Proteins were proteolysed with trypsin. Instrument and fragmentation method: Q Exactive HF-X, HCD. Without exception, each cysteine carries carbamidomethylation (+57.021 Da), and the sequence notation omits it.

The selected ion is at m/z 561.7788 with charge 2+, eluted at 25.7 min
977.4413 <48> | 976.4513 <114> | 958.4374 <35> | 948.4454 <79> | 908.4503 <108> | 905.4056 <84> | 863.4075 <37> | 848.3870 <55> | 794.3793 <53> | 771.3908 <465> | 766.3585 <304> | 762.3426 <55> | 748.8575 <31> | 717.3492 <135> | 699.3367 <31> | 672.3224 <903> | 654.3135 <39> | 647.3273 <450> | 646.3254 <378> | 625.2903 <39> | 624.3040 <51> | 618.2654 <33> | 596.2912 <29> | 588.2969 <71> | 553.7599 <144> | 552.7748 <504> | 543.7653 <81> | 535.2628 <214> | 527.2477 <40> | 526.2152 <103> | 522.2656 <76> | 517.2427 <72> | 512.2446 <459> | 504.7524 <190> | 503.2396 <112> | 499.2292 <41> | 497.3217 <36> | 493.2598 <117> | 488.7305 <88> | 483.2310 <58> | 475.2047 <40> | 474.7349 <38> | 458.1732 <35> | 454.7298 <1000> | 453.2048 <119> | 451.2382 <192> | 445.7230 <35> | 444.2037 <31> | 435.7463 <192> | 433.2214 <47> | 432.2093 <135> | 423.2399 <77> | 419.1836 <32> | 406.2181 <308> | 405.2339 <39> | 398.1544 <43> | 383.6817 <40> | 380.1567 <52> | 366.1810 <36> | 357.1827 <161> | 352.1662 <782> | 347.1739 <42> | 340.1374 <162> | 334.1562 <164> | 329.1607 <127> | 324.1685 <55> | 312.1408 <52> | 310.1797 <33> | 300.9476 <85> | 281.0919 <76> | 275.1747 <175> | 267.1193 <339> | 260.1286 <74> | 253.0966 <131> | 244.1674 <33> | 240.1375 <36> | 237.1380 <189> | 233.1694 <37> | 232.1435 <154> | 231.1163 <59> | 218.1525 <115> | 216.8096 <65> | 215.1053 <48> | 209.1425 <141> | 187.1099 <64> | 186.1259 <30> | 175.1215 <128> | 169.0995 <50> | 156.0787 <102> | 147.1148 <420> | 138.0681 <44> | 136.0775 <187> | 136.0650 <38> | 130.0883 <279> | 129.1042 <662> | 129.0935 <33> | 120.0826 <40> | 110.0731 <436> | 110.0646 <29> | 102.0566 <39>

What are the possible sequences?
VDHVHEMGAK
Conf.: confident

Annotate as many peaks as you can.
ion	m/z
y1	147.11
y2	218.15
y3	275.17
y4	406.22
y5	535.26
y6	672.32
y7	771.39
y8	908.45
y8²⁺	454.73
y9²⁺	512.24
b2	215.11
b3	352.17
b4	451.24
b5	588.30
b7	848.39
b8	905.41
b8²⁺	453.20
b9	976.45
b9²⁺	488.73
y1-H2O	129.10
y1-NH3	130.09
y6-H2O	654.31
y8-H2O²⁺	445.72
y9-H2O²⁺	503.24
b3-H2O	334.16
b4-H2O	433.22
b6-H2O	699.34
b8-H2O²⁺	444.20
b9-H2O	958.44
a2	187.11
a3	324.17
a4	423.24
a9	948.45
precursor-H2O²⁺	552.77
int. HV-CO	209.14
int. HV	237.14
int. DH	253.10
int. VHE	366.18
int. HEM	398.15
immonium E	102.06
immonium H	110.07

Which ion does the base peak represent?
The ion observed at m/z 454.7298 is y8²⁺. It represents the last 8 residues (HVHEMGAK), charge 2+.

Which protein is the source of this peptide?
NADPH dehydrogenase NamA (namA, A0AAW8R9D2, Carnobacterium divergens), residues 89 to 98 (not unique: other genes encoding it, 1).

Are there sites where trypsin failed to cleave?
The peptide contains none.